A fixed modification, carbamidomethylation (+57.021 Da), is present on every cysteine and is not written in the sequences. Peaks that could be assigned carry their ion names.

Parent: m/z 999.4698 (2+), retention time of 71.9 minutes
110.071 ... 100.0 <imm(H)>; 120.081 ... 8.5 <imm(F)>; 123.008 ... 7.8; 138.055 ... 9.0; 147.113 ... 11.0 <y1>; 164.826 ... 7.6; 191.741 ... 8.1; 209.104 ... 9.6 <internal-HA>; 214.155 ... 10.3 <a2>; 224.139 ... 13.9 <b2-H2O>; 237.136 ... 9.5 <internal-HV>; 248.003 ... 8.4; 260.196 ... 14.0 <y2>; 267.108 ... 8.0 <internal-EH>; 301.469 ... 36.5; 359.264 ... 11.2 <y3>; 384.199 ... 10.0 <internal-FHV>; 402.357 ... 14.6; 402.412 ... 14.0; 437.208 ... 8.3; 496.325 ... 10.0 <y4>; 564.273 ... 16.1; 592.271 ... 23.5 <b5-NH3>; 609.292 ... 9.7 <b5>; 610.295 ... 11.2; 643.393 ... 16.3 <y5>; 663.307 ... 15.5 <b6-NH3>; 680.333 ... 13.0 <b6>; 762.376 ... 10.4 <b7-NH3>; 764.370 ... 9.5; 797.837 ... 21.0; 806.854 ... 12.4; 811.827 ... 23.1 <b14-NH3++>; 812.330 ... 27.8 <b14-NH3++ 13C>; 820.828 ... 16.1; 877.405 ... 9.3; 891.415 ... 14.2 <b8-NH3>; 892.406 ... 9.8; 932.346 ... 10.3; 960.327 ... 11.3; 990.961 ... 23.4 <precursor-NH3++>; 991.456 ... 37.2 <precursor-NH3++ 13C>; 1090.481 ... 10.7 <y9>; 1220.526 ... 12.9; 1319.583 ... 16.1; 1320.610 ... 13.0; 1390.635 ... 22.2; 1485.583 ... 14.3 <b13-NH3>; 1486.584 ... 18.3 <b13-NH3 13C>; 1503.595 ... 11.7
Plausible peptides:
1) QLTEHAVEGDCDFHVLK (confidence 0.99)
Modified residues: only the fixed ones; Chemical formula: C86H132N24O29S; Precursor neutral mass: 1996.925 Da; Residues the ladder does not order: Q1-H5, V7-E8, G9-D12

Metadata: In terms of species, the sample is from Sus scrofa domesticus. The proteins underwent trypsin digestion. Instrument used: Q Exactive HF. Fragmentation used: HCD.